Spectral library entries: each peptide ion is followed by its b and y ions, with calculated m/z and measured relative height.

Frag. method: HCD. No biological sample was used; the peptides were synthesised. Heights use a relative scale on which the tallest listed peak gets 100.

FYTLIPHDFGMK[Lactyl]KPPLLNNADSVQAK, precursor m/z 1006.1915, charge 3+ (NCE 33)
147.113,22 [y1] 218.150,27 [y2] 311.139,49 [b2]
346.208,11 [y3] 412.187,79 [b3] 525.271,18 [b4]
532.309,22 [y5] 683.870,47 [y13^2] 832.416,11 [y8]
946.459,14 [y9] 1059.543,37 [y10] 1141.583,17 [y20^2]
1190.110,31 [y21^2] 1269.680,15 [y12] 1366.733,100 [y13]
1494.828,15 [y14]

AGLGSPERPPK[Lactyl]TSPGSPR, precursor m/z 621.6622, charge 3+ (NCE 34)
129.066,2 [b2] 175.119,3 [y1] 242.150,3 [b3]
257.143,3 [y5^2] 272.172,2 [y2] 299.171,2 [b4]
300.659,1 [y6^2] 359.204,1 [y3] 386.203,2 [b5]
416.225,1 [y4] 483.256,1 [b6] 499.767,1 [y9^2]
513.278,9 [y5] 548.293,5 [y10^2] 600.310,3 [y6]
626.344,8 [y11^2] 690.865,4 [y12^2] 701.358,4 [y7]
724.381,1 [b14^2] 739.392,100 [y13^2] 768.400,1 [b8]
782.908,26 [y14^2] 796.407,2 [b16^2] 811.418,84 [y15^2]
867.960,4 [y16^2] 896.471,3 [y17^2] 901.474,1 [y8]
998.527,2 [y9] 1095.579,13 [y10] 1162.621,1 [b11]

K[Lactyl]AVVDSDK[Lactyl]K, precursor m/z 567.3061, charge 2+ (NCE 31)
147.113,100 [y1] 272.160,39 [b2] 347.229,17 [y2]
371.229,41 [b3] 462.256,5 [y3] 470.297,2 [b4]
549.288,31 [y4] 585.324,3 [b5] 664.315,15 [y5]
763.383,29 [y6] 787.383,3 [b7] 862.452,29 [y7]
933.489,19 [y8]

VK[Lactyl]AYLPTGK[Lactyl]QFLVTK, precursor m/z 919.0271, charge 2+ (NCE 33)
147.113,16 [y1] 248.160,6 [y2] 300.192,55 [b2]
347.229,8 [y3] 371.229,62 [b3] 460.313,6 [y4]
534.292,20 [b4] 595.843,12 [y10^2] 607.381,12 [y5]
735.440,9 [y6] 845.477,7 [b7] 1190.678,100 [y10]
1303.762,24 [y11] 1466.825,10 [y12] 1537.862,24 [y13]

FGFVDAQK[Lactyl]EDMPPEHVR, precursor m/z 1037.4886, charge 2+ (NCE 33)
175.119,47 [y1] 205.097,29 [b2] 274.187,13 [y2]
352.166,32 [b3] 411.246,28 [y3] 637.342,16 [y5]
734.394,100 [y6] 765.357,8 [b7] 865.435,55 [y7]
980.462,22 [y8] 1094.515,8 [b9] 1109.504,24 [y9]
1309.620,27 [y10] 1437.679,17 [y11] 1508.716,8 [y12]
1623.743,10 [y13]

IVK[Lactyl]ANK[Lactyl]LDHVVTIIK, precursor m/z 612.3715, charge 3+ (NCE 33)
147.113,81 [y1] 187.144,5 [y3^2] 213.160,48 [b2]
260.197,66 [y2] 373.281,16 [y3] 405.266,8 [y7^2]
413.276,27 [b3] 474.329,28 [y4] 484.313,4 [b4]
573.397,23 [y5] 582.325,4 [b9^2] 619.379,15 [y10^2]
672.465,10 [y6] 676.401,38 [y11^2] 711.919,100 [y12^2]
809.524,22 [y7] 811.977,100 [y13^2] 861.512,22 [y14^2]
924.551,28 [y8] 1037.635,28 [y9] 1163.642,12 [b9]
1237.751,8 [y10] 1351.794,20 [y11] 1422.832,14 [y12]

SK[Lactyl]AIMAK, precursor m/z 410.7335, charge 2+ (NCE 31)
147.113,84 [y1] 218.150,51 [y2] 288.155,30 [b2]
302.162,10 [b5^2] 349.190,57 [y3] 359.193,49 [b3]
367.217,19 [y6^2] 462.274,23 [y4] 472.277,11 [b4]
533.312,100 [y5] 603.317,23 [b5] 674.354,7 [b6]
733.428,20 [y6]

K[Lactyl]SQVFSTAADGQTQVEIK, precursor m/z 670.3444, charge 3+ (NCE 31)
147.113,89 [y1] 258.145,6 [b4^2] 260.197,47 [y2]
288.155,19 [b2] 331.679,26 [b5^2] 375.195,43 [b6^2]
389.239,40 [y3] 416.214,39 [b3] 425.719,3 [b7^2]
461.237,8 [b8^2] 488.308,26 [y4] 515.282,100 [b4]
554.269,10 [b10^2] 580.301,1 [y11^2] 616.366,29 [y5]
662.351,53 [b5] 717.414,54 [y6] 749.383,9 [b6]
761.363,1 [b14^2] 810.897,5 [b15^2] 845.473,7 [y7]
850.430,8 [b7] 902.494,52 [y8] 921.468,4 [b8]
992.505,7 [b9] 1017.521,63 [y9] 1088.558,40 [y10]
1107.532,1 [b10] 1347.675,5 [y13]